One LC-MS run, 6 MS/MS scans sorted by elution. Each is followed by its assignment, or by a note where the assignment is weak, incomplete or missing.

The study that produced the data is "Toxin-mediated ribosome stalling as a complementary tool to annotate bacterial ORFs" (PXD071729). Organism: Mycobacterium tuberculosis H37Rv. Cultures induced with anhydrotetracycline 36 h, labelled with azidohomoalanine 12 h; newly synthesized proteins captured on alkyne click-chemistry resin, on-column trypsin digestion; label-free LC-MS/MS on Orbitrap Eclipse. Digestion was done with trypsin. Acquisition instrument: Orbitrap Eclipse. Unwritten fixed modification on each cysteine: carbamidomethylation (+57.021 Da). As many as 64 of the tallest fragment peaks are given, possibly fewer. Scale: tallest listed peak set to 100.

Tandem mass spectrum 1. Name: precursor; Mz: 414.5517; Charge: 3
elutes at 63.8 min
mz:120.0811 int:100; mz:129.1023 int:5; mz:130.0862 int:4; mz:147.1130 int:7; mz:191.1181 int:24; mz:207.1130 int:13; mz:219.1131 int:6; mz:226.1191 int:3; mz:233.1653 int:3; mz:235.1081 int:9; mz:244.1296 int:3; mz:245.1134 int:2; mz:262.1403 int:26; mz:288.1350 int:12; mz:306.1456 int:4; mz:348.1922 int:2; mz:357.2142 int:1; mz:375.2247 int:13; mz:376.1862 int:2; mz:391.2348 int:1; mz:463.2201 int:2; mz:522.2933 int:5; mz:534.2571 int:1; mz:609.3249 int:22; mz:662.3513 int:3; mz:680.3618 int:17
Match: MKDM(+15.99)LIVYGR - 0.35; or M(+15.99)KDMLIVYGR - 0.25
Localization is not certain.
What each peak is under the best match:
- b9++, 534.2571

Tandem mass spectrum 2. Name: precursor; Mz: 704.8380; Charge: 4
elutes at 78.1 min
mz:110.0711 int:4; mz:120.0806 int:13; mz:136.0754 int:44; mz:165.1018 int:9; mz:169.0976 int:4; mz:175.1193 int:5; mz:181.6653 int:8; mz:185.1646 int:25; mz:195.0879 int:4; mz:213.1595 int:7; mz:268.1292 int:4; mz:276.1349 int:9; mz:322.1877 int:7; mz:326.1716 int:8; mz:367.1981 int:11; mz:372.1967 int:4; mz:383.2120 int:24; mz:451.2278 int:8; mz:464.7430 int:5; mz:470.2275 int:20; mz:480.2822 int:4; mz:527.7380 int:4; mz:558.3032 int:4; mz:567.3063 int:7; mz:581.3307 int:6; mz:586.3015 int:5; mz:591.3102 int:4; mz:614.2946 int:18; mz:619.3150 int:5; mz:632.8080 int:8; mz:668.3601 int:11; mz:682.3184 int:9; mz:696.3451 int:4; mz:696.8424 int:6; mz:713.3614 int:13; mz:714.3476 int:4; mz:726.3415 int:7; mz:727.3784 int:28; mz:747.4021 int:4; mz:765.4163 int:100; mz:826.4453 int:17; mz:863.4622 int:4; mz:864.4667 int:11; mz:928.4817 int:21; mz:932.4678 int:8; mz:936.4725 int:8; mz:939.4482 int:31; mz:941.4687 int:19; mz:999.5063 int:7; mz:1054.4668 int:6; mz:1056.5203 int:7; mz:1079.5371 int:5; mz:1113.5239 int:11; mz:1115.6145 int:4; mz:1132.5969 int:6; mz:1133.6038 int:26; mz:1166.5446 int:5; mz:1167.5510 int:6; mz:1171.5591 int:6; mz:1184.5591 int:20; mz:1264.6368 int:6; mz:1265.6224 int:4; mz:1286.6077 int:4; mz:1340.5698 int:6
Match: VISAGRPPCPLCDEPLDPEGHICAR - 0.90
Molecular formula: C118H190N36O38S3; Share of listed intensity explained: 18%; Protein's organism: Mycobacterium tuberculosis; Residues the ladder does not order: V1-I2, S3-E14, P18-E19, G20-A24
What each peak is:
- imm(H), 110.0711
- y1, 175.1193
- a2, 185.1646
- b2, 213.1595
- y8++, 470.2275
- y9++, 527.7380
- y11++, 632.8080
- y6, 713.3614
- y8, 939.4482
- y9, 1054.4668
- y10, 1167.5510

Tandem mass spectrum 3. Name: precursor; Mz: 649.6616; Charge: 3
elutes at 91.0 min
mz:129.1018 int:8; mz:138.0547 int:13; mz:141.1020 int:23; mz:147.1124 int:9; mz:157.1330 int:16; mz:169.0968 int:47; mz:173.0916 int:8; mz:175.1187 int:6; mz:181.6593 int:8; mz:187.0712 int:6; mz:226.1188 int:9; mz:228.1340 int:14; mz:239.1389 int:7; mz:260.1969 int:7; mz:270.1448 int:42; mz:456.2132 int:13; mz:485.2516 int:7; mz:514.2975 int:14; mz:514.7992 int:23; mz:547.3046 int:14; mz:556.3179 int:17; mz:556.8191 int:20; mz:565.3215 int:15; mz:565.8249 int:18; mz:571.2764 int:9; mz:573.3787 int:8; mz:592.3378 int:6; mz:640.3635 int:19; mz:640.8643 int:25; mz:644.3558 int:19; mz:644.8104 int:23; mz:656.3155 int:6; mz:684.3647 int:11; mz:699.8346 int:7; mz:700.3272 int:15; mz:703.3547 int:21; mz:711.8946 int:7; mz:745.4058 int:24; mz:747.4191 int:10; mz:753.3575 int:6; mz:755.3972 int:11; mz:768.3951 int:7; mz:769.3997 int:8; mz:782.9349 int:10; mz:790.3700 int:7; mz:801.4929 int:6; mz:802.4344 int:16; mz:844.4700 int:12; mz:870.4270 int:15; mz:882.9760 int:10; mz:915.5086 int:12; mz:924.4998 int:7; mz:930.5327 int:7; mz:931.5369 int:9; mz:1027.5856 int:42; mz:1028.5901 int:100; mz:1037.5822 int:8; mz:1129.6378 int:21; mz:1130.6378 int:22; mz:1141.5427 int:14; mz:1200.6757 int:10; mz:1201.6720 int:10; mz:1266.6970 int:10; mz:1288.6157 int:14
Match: AM(+15.99)NDVETAALIVGGHTFGK - 0.90
Molecular formula: C84H135N23O28S; Share of listed intensity explained: 19%; Protein's organism: Mycobacterium tuberculosis; Residues the ladder does not order: A1-A9, I11-V12, G13-G18
What each peak is:
- y1-H2O, 129.1018
- y1, 147.1124
- y10++, 514.7992
- y7, 703.3547
- b16-NH3++, 790.3700
- y9, 915.5086
- y10, 1028.5901

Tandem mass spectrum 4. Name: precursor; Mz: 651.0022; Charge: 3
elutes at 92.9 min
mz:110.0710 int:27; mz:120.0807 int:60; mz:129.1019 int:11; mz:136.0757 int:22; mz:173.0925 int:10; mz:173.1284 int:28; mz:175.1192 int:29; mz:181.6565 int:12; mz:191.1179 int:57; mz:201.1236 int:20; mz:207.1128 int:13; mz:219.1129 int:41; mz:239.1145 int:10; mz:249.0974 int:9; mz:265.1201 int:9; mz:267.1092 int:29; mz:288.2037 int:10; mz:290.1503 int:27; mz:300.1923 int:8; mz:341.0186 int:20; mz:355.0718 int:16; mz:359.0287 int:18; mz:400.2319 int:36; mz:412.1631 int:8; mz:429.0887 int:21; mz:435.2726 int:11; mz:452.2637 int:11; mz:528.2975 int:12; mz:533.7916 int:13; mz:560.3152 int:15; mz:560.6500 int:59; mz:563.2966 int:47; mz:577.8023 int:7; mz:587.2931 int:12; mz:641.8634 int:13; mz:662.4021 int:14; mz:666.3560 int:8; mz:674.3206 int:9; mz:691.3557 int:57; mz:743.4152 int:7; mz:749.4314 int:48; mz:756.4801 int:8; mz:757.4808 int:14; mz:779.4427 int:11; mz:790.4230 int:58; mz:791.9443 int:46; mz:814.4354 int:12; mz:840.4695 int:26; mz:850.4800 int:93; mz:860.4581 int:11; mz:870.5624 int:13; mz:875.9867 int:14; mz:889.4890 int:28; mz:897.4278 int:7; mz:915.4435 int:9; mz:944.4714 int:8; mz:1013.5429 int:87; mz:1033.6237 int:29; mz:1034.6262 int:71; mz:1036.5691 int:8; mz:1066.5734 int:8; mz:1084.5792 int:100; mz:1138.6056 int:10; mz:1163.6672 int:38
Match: SLVANDVDTFVVQYPQR - 0.99
Molecular formula: C87H135N23O28; Share of listed intensity explained: 27%; Protein's organism: Mycobacterium tuberculosis; Residues the ladder does not order: S1-L2, A4-T9, P15-Q16
What each peak is:
- imm(F), 120.0807
- imm(Y), 136.0757
- a2, 173.1284
- y1, 175.1192
- b2, 201.1236
- b3, 300.1923
- y3, 400.2319
- y4, 563.2966
- y5-NH3, 674.3206
- y5, 691.3557
- y6, 790.4230
- y7, 889.4890
- b9-H2O, 897.4278
- b9, 915.4435
- y8, 1036.5691

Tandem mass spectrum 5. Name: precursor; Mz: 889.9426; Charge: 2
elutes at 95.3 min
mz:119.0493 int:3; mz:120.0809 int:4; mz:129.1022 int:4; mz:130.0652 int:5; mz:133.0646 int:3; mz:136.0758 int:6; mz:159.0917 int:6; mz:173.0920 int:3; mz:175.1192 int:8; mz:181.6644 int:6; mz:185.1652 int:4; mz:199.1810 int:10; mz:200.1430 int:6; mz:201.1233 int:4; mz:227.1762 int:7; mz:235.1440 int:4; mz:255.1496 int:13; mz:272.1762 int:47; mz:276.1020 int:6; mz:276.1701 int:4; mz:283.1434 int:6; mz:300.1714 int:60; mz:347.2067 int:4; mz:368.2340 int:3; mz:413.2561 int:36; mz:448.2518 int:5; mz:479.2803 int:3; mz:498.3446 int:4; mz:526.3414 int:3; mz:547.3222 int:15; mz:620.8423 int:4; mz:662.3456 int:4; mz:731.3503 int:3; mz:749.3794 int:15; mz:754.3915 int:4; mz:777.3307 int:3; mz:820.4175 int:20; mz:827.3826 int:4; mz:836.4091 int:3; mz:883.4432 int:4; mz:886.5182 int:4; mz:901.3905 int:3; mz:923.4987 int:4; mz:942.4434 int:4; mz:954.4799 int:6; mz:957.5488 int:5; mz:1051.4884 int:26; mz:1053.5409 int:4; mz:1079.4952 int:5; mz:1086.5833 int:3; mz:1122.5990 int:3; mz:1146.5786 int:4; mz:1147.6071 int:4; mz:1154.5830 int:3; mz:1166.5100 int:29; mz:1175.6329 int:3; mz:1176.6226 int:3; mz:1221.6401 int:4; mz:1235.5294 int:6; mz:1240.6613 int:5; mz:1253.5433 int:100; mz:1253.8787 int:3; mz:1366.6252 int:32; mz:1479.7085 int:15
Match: WLLISDCAASDVTATR - 0.99
Molecular formula: C76H123N21O26S; Share of listed intensity explained: 73%; Protein's organism: Mycobacterium tuberculosis; Residues the ladder does not order: W1-L2, C7-A8
What each peak is:
- imm(W), 159.0917
- int. TA, 173.0920
- y1, 175.1192
- int. LL-CO, 199.1810
- int. IS, 201.1233
- int. LL, 227.1762
- a2, 272.1762
- y2, 276.1701
- b2, 300.1714
- y3, 347.2067
- b3, 413.2561
- y4, 448.2518
- a4, 498.3446
- b4, 526.3414
- y5, 547.3222
- y6, 662.3456
- y14-H2O++, 731.3503
- y7, 749.3794
- y8, 820.4175
- y10, 1051.4884
- y11, 1166.5100
- y12-H2O, 1235.5294
- y12, 1253.5433
- y13, 1366.6252
- y14, 1479.7085

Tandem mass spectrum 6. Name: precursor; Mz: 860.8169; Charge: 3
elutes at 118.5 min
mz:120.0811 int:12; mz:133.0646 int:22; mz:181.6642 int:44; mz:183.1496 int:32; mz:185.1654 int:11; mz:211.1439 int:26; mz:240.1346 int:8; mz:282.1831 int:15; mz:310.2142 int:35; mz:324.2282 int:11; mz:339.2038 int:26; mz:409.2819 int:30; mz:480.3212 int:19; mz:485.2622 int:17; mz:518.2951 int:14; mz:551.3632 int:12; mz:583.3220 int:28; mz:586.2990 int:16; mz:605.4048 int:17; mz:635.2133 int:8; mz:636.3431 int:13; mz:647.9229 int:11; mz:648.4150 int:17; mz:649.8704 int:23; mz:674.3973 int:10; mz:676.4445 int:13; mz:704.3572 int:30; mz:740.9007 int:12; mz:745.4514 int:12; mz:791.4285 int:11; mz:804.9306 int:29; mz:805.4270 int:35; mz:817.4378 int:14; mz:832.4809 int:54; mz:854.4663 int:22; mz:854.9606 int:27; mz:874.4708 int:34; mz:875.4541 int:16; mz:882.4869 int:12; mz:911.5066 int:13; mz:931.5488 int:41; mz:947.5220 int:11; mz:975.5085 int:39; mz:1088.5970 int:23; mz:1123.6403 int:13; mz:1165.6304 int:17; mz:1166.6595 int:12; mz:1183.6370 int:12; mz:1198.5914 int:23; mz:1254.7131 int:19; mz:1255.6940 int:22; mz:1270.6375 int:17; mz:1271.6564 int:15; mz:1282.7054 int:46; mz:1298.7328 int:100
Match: INRPSSLNSLTVPILTGIADTLER - 0.90
Molecular formula: C112H194N32O37; Share of listed intensity explained: 39%; Protein's organism: Mycobacterium tuberculosis; Residues the ladder does not order: I1-N8, L10-T11, P13-I14, A19-D20, T21-R24
What each peak is:
- int. VPI, 310.2142
- int. PIL, 324.2282
- b9++, 485.2622
- y4, 518.2951
- b11-H2O++, 583.3220
- y12++, 649.8704
- y6, 704.3572
- y7, 817.4378
- y8, 874.4708
- b8, 882.4869
- y9, 975.5085
- y10, 1088.5970
- b11-H2O, 1165.6304
- b11, 1183.6370
- a12, 1254.7131
- b12, 1282.7054
- y12, 1298.7328